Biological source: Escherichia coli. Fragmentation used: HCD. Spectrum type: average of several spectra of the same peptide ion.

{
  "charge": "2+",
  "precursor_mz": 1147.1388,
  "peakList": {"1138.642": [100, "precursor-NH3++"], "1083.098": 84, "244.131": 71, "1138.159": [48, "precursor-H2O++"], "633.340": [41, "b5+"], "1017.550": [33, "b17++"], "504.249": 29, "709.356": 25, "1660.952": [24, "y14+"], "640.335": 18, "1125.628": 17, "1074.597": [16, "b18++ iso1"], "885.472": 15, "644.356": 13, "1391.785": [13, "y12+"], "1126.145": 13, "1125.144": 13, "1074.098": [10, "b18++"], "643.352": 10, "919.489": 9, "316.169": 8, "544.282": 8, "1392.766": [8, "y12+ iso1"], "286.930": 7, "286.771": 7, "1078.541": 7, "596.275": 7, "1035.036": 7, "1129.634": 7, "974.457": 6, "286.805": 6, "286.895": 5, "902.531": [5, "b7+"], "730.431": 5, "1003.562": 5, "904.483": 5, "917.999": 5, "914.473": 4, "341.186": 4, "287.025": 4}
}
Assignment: FTRIDRLPPYVFNITAELK
P(correct): 60%
Competing matches: something unlisted - 40%